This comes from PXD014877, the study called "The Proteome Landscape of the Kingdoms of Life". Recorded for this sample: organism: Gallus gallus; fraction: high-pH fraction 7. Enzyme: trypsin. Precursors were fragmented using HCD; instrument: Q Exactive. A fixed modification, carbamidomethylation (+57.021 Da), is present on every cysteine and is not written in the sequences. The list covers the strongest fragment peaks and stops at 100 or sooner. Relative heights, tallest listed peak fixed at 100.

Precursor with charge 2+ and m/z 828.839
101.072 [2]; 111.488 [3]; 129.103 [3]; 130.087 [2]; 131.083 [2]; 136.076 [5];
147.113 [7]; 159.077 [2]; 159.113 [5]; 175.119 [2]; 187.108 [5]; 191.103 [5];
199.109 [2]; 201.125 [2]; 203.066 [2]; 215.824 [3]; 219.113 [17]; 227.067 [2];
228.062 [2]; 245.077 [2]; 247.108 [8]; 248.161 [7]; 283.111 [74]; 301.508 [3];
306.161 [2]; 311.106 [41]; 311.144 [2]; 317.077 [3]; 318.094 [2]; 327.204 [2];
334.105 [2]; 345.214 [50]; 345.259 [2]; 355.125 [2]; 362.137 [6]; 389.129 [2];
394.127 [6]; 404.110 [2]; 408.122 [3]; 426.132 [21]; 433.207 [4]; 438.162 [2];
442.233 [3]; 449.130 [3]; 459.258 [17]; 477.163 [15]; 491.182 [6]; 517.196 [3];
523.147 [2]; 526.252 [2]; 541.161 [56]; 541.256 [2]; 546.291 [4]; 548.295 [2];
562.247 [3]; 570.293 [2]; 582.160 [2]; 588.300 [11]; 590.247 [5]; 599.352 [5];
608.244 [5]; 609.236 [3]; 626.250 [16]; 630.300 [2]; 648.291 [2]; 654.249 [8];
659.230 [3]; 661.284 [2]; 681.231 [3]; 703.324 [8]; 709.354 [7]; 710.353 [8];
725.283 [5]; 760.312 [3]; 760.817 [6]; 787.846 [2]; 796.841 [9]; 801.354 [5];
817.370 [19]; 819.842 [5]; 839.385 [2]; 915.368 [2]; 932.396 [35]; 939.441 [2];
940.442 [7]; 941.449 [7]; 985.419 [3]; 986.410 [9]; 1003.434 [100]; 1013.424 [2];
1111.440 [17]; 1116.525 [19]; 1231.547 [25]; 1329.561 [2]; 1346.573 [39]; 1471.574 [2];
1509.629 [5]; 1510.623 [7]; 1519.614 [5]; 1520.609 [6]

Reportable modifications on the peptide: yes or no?
Yep: oxidation on M1.

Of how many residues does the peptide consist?
Length: 14 residues.

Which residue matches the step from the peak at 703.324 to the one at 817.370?
Measured gap 114.046 versus residue mass 114.043: a match to asparagine (N).

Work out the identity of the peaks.
129.103 y_1-H2O
130.087 y_1-NH3
136.076 immonium Y
147.113 y_1
199.109 int. PT
227.067 int. DE-H2O
245.077 int. DE
247.108 b_2-CH4SO
248.161 y_2
283.111 a_2
311.106 b_2
327.204 y_3-H2O
345.214 y_3
362.137 b_3-CH4SO
394.127 int. YDD
408.122 b_3-H2O
426.132 b_3
442.233 y_4-NH3
459.258 y_4
477.163 b_4-CH4SO
523.147 b_4-H2O
541.161 b_4
570.293 y_5-H2O
588.300 y_5
590.247 b_5-CH4SO
626.250 a_5
654.249 b_5
661.284 b_6-CH4SO
703.324 y_6
725.283 b_6
796.841 precursor-CH4SO++
817.370 y_7
819.842 precursor-H2O++
915.368 y_8-NH3
932.396 y_8
985.419 y_9-H2O
986.410 y_9-NH3
1003.434 y_9
1116.525 y_10
1231.547 y_11
1346.573 y_12
1509.629 y_13
1510.623 y_13 13C

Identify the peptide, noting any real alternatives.
#1 M[+15.9949]YDDIADNDENPTK, probability 0.99

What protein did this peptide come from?
Legumain (LGMN, A0A8V0YSF6, Gallus gallus), residues 70 to 83.

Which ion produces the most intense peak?
m/z 1003.434 is due to y_9, that is, the last 9 residues (ADNDENPTK), charge 1+.

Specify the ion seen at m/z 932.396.
m/z 932.396 corresponds to y_8, i.e. the last 8 residues (DNDENPTK), charge 1+.

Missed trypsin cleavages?
No missed cleavages.